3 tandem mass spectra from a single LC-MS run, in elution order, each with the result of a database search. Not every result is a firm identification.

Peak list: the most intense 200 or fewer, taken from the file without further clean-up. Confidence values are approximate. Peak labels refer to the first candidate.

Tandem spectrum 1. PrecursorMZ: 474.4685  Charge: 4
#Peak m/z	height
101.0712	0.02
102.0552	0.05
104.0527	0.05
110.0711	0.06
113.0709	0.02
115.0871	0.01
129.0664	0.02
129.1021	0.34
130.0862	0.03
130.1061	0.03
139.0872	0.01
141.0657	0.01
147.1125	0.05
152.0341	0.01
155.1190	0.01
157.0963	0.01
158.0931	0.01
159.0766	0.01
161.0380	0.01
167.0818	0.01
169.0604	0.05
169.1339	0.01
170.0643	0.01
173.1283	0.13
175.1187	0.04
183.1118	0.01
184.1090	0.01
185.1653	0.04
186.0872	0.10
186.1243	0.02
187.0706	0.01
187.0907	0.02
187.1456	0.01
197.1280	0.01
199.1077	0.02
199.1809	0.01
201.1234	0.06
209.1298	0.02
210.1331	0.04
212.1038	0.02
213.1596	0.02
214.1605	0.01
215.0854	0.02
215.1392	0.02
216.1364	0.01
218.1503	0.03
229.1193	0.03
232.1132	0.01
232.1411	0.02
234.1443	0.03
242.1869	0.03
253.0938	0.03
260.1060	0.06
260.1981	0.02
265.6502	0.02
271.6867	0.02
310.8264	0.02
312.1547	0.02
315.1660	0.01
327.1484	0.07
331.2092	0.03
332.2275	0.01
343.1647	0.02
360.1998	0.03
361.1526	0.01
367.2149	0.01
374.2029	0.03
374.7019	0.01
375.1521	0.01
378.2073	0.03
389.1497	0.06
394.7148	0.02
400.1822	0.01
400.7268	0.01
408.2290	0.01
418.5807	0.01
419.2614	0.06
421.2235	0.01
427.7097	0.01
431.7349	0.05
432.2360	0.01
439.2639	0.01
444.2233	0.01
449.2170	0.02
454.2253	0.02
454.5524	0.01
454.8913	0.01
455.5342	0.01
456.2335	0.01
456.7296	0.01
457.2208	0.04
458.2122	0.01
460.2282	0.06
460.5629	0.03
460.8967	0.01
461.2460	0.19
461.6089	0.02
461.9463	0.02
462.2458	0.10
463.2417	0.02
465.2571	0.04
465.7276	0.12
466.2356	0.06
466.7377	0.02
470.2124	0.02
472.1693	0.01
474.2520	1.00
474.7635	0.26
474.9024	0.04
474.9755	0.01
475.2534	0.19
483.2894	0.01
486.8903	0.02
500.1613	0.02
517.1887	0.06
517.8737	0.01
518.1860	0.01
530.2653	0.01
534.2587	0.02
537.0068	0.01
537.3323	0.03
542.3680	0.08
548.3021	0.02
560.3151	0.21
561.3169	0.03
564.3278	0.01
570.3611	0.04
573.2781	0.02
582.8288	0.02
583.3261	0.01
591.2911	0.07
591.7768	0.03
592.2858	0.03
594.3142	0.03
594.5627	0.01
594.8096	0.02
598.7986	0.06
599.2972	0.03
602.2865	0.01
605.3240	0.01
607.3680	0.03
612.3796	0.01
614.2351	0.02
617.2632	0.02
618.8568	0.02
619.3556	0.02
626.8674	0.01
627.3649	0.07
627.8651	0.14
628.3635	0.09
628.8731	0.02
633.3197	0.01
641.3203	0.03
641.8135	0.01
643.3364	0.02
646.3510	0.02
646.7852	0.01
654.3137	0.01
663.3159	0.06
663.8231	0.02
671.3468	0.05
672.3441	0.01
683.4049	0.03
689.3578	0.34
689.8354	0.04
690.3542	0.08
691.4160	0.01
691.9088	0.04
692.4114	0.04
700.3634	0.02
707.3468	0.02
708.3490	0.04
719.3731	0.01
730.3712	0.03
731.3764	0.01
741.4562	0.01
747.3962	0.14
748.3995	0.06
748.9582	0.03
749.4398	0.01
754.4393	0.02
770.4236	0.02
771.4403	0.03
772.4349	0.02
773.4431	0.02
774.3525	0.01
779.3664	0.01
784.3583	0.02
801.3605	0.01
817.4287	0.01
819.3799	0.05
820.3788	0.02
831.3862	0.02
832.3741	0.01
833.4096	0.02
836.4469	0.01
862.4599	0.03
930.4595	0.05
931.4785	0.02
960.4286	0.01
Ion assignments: y1 147.11, y2 234.14, y4 419.26, y4++ 210.13, y5 548.30, y6 605.32, y8 719.37, y9 833.41, y10 930.46, y10++ 465.73, y10+++ 310.83, y11++ 534.26, y12++ 591.78, y13++ 641.32, y14++ 689.84, y14+++ 460.23, b5 517.19, b6 614.24, b12++ 617.26, y1-H2O 129.10, y1-NH3 130.09, y2-H2O 216.14, y5-H2O++ 265.65, y10-H2O++ 456.73, y10-NH3++ 457.22, b5-NH3 500.16, precursor-NH3++++ 470.21, E immonium 102.06, M immonium 104.05, H immonium 110.07, y1-H2O 13C 130.11, y14+++ 13C 460.56, y14+++ 13C2 460.90
Match: GMT(-h2o)MNPVDHPNGGGEGKSK (0.80); or something else (0.20)

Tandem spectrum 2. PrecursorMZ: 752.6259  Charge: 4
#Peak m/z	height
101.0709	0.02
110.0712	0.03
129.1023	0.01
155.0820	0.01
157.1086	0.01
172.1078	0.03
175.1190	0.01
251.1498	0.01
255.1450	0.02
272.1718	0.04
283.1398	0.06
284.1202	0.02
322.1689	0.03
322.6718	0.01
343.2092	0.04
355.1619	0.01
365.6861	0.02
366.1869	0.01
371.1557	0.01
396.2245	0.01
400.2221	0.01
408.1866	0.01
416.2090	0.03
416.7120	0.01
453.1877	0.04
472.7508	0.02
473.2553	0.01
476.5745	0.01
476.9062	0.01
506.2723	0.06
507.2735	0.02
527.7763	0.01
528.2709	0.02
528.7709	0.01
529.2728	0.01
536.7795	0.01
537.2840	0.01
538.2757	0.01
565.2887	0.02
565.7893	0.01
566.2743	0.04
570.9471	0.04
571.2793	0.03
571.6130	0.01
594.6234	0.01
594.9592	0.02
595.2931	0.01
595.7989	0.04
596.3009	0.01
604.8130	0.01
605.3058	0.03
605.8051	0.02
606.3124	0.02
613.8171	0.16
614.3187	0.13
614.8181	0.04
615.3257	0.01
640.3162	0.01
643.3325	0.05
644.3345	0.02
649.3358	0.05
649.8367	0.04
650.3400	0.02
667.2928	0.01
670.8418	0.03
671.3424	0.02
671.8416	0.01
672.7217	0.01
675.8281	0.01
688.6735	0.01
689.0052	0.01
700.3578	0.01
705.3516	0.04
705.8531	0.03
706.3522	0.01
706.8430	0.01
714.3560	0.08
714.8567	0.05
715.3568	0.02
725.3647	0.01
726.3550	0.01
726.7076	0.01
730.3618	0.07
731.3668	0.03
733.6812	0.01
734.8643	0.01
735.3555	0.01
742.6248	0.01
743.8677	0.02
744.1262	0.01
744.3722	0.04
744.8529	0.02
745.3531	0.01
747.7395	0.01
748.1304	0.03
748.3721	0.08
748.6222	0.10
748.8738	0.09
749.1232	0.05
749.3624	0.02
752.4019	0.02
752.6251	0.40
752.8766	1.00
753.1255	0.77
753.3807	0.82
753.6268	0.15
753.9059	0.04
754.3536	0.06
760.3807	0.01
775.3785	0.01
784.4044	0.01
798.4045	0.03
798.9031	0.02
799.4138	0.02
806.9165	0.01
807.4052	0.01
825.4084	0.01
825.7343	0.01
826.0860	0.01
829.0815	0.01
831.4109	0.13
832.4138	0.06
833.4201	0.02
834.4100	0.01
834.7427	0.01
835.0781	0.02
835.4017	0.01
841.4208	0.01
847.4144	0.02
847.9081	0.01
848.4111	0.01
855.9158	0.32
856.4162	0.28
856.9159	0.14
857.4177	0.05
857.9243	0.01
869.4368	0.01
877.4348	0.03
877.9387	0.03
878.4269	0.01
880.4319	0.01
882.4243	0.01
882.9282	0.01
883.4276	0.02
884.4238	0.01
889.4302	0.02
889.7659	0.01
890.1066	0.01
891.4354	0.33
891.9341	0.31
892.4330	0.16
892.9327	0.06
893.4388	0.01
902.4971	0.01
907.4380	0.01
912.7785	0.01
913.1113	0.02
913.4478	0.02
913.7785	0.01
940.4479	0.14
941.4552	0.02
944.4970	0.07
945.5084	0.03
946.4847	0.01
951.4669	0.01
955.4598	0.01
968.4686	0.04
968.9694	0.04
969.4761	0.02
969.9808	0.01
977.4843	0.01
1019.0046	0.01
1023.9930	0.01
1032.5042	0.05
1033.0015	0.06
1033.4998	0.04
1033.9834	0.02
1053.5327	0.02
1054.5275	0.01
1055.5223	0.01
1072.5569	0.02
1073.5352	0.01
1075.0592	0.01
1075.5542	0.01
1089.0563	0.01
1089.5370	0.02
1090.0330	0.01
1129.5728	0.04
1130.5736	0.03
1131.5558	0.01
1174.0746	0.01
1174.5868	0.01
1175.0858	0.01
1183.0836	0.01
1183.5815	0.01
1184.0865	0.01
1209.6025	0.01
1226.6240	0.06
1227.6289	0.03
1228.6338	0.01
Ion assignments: y1 175.12, y2 272.17, y3 343.21, y3++ 172.11, y4 506.27, y6 730.36, y6++ 365.69, y7 831.41, y7++ 416.21, y8 944.50, y8++ 472.75, y9 1072.56, y9++ 536.78, y10 1129.57, y10++ 565.29, y11 1226.62, y11++ 613.82, y12++ 649.34, y13++ 706.84, y16++ 834.41, b5 643.33, b5++ 322.17, b6++ 400.22, b11++ 670.84, b12++ 714.36, b12+++ 476.57, b14++ 798.40, b15++ 855.92, b15+++ 570.95, b16++ 891.44, b16+++ 594.62, b18++ 968.47, b19++ 1032.50, b19+++ 688.67, b20+++ 726.36, b22++ 1183.08, b25+++ 912.78, y1-H2O 157.11, y2-NH3 255.15, y9-NH3 1055.52, y9-H2O++ 527.78, y9-NH3++ 528.27, y11-NH3 1209.60, y11-H2O++ 604.81, y11-NH3++ 605.31, y16-H2O++ 825.41, b12-H2O++ 705.35, b16-H2O++ 882.42, b16-NH3++ 882.93, b19-NH3++ 1023.99, b22-H2O++ 1174.07, precursor-H2O++++ 748.13, precursor-NH3++++ 748.37, precursor++++ 752.63, internal PG 155.08, internal PGQ 283.14, internal PADA 355.16, internal SPAD 371.16, internal PGQL 396.22, Q immonium 101.07, H immonium 110.07, b5++ 13C 322.67, y6++ 13C 366.19, y7++ 13C 416.71, y8++ 13C 473.26, b12+++ 13C 476.91, y4 13C 507.27, y9-NH3++ 13C 528.77, y9-NH3++ 13C2 529.27, y9++ 13C 537.28, y10++ 13C 565.79, b15+++ 13C 571.28, b15+++ 13C2 571.61, b16+++ 13C 594.96, b16+++ 13C2 595.29, y11-NH3++ 13C 605.81, y11-NH3++ 13C2 606.31, y11++ 13C 614.32, y11++ 13C2 614.82, y11++ 13C3 615.33, b5 13C 644.33, y12++ 13C 649.84, y12++ 13C2 650.34, b11++ 13C 671.34, b11++ 13C2 671.84, b19+++ 13C 689.01, b12-H2O++ 13C 705.85, b12-H2O++ 13C2 706.35, b12++ 13C 714.86, b12++ 13C2 715.36, y6 13C 731.37, precursor-NH3++++ 13C 748.62, precursor-NH3++++ 13C2 748.87, precursor-NH3++++ 13C3 749.12, precursor++++ 13C 752.88, precursor++++ 13C2 753.13, precursor++++ 13C3 753.38, b14++ 13C 798.90, y7 13C 832.41, y7 13C2 833.42, b15++ 13C 856.42, b15++ 13C2 856.92, b15++ 13C3 857.42, b16-NH3++ 13C 883.43, b16++ 13C 891.93, b16++ 13C2 892.43, b16++ 13C3 892.93, b25+++ 13C 913.11, b25+++ 13C2 913.45, b25+++ 13C3 913.78, y8 13C 945.51, b18++ 13C 968.97, b18++ 13C2 969.48, b18++ 13C3 969.98, b19++ 13C 1033.00, b19++ 13C2 1033.50, y10 13C 1130.57, b22++ 13C 1183.58, b22++ 13C2 1184.09, y11 13C 1227.63, y11 13C2 1228.63
Match: RKPSC(pam)RPVSEESPADAPGQLTSHYAPR (0.65); or something else (0.35)

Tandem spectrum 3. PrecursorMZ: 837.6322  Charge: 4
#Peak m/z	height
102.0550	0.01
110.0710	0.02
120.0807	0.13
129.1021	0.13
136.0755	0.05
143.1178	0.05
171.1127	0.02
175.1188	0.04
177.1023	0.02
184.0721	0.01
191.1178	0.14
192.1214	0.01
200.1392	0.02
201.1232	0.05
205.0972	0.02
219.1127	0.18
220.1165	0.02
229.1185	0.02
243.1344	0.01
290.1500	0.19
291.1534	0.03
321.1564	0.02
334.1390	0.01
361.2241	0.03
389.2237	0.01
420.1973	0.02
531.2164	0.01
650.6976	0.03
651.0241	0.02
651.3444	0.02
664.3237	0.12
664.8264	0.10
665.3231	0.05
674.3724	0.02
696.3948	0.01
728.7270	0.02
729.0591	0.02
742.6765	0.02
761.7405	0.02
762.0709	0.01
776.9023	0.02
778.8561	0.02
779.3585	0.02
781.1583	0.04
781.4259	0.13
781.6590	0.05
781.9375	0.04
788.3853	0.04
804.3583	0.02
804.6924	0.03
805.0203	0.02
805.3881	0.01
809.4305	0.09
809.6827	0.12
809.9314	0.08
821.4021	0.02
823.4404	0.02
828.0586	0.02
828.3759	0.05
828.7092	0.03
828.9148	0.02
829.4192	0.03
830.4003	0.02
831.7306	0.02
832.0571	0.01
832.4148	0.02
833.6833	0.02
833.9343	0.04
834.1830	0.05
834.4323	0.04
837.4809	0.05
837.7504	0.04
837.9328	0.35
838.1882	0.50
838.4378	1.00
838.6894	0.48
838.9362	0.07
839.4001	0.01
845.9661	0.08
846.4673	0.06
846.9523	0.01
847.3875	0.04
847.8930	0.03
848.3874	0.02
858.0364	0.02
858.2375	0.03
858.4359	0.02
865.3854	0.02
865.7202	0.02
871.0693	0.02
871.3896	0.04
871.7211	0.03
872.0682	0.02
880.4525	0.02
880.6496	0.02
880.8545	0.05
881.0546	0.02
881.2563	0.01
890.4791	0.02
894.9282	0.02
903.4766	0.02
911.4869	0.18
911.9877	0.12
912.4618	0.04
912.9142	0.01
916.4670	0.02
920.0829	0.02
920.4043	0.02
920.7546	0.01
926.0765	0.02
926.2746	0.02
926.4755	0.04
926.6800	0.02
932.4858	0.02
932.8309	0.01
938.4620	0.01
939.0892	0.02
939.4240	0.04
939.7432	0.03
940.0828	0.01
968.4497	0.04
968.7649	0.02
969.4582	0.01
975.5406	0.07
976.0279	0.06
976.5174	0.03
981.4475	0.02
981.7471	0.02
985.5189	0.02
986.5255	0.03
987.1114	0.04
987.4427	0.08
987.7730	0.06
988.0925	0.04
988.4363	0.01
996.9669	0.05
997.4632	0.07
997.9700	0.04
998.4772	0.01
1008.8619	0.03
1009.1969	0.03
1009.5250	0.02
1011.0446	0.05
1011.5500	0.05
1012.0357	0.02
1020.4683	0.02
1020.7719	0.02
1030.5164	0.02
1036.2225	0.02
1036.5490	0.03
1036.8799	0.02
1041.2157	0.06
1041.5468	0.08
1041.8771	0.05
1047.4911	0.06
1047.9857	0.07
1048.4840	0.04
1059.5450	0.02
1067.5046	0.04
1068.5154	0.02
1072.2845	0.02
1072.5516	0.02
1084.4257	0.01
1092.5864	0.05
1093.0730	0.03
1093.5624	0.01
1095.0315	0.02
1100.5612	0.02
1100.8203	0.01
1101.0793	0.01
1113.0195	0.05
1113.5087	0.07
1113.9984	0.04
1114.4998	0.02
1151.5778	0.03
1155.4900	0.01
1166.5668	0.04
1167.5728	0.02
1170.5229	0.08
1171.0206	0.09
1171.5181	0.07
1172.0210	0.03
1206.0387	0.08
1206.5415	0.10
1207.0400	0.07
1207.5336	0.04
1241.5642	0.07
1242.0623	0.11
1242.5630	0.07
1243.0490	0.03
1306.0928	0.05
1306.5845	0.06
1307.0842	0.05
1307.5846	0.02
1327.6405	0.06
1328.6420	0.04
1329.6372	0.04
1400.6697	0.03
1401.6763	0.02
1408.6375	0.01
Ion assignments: y1 175.12, y10 1327.64, y10++ 664.32, y12++ 778.86, y13++ 847.39, y15++ 968.45, y16++ 996.97, y17++ 1047.49, y18++ 1113.02, y19++ 1170.52, y20++ 1206.04, y20+++ 804.36, y21++ 1241.56, y22++ 1306.09, y22+++ 871.07, y23+++ 920.08, y24+++ 939.09, y26+++ 987.11, b2 219.11, b3 290.15, b4 389.22, a2 191.12, a4 361.22, internal GFE 334.14, E immonium 102.06, H immonium 110.07, F immonium 120.08, Y immonium 136.08, a2 13C 192.12, b2 13C 220.12, b3 13C 291.15, y10++ 13C 664.83, y10++ 13C2 665.32, y12++ 13C 779.36, y20+++ 13C 804.69, y20+++ 13C2 805.02, y13++ 13C 847.89, y13++ 13C2 848.39, y24+++ 13C 939.42, y26+++ 13C 987.44, y26+++ 13C2 987.77, y16++ 13C 997.46, y16++ 13C2 997.97, y16++ 13C3 998.48, y17++ 13C 1047.99, y17++ 13C2 1048.48, y19++ 13C 1171.02, y19++ 13C2 1171.52, y19++ 13C3 1172.02, y20++ 13C 1206.54, y20++ 13C2 1207.04, y20++ 13C3 1207.53, y21++ 13C 1242.06, y21++ 13C2 1242.56, y22++ 13C 1306.58, y22++ 13C2 1307.08, y22++ 13C3 1307.58, y10 13C 1328.64, y10 13C2 1329.64
Match: AFAVGSGFEAADMTGLEHNDPFYMQGC(pam)RVR (0.60); or something else (0.40)

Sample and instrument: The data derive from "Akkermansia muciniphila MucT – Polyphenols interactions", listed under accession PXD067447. Sample: Akkermansia muciniphila ATCC BAA-835. Sample details: strain: MucT (ATCC BAA-835); material: cells; medium: basal medium; treatment: vehicle control; time: 21 h. The digestion used trypsin. The instrument in this experiment was Orbitrap Exploris 480; ions were fragmented by HCD.